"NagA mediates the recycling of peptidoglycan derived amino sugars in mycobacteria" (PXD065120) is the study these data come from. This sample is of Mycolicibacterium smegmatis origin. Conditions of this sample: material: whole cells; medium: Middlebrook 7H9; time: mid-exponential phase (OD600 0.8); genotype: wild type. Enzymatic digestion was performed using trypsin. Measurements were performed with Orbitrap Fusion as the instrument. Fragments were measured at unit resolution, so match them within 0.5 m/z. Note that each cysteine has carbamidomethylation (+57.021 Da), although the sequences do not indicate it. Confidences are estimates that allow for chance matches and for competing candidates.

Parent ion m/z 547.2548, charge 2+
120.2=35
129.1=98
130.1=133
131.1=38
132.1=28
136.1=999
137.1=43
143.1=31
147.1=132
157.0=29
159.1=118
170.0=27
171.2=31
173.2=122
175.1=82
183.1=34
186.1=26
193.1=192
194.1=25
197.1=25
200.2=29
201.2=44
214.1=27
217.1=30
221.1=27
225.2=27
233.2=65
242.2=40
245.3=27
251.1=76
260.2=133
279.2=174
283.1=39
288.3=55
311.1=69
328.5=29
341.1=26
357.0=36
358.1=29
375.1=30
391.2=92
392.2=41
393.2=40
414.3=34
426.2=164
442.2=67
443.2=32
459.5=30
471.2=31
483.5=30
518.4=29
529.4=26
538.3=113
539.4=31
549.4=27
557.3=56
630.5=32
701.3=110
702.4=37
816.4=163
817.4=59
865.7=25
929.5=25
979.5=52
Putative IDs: {"GGYDYFMLK": 0.99}
Chemical formula: C52H72N10O14S | Calculated mass: 1092.4950 Da | Explained intensity: 50% | Bond coverage: 7 of 8 | From protein: Glutamine--fructose-6-phosphate aminotransferase [isomerizing] (glmS, O68956) | Protein positions: 263-271 | Taxon: Mycolicibacterium smegmatis | Observed mass: 1092.495 Da | Residues whose order the peaks leave open: none
Identified fragments: 120.2 = imm(F) | 129.1 = y1-H2O | 130.1 = y1-NH3 | 136.1 = imm(Y) | 147.1 = y1 | 242.2 = y2-H2O | 260.2 = y2 | 375.1 = b4-H2O | 391.2 = y3 | 393.2 = b4 | 538.3 = y4 | 539.4 = y4 isotope | 701.3 = y5 | 702.4 = y5 isotope | 816.4 = y6 | 817.4 = y6 isotope | 979.5 = y7